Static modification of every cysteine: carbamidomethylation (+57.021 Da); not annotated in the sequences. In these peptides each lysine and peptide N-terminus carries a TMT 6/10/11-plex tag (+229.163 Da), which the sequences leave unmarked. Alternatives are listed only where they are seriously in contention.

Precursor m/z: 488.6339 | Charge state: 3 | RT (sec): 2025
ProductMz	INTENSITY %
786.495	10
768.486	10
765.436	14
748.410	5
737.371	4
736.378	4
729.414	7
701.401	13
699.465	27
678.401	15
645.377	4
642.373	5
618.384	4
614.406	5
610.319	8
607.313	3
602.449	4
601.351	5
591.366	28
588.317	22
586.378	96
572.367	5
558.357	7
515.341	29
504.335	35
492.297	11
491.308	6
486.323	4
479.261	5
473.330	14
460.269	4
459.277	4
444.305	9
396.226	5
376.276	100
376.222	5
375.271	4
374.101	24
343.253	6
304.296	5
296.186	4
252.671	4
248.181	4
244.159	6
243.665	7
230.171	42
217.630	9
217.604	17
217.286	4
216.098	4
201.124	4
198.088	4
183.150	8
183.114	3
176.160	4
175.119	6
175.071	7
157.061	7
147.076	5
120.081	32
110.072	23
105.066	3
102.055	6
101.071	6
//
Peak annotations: 101.07: immonium Q | 147.08: internal SS-28 | 157.06: internal SS-18 | 175.07: internal SS | 183.11: internal LS-18 | 198.09: internal SQ-18 | 201.12: internal LS | 216.10: internal SQ | 230.17: intact tag | 244.16: y2-17^2+ | 252.67: y2^2+ | 296.19: y3^2+ | 343.25: b1 | 376.28: y1 | 444.31: b2 | 486.32: y2-18 | 504.34: y2 | 515.34: b3 | 586.38: b4 | 591.37: y3 | 678.40: y4 | 699.47: b5 | 748.41: y5-17 | 765.44: y5 | 768.49: b6-18 | 786.50: b6
Possible sequences:
- LTAALSSSQK	0.99
Mods: only the fixed ones
Calculated monoisotopic mass: 1462.8761 Da
Explained intensity: 61%
Bond coverage: 9 of 9
Taxon: Rattus norvegicus
Measured neutral mass: 1462.880 Da

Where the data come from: Origin (species): Rattus norvegicus. Sample conditions: material: adenohypophysis; multiplexed conditions: negative control and GnRH (gonadorelin) treated. The sample was digested using trypsin. Mass spectrometer: Q Exactive HF. Fragmentation method: HCD.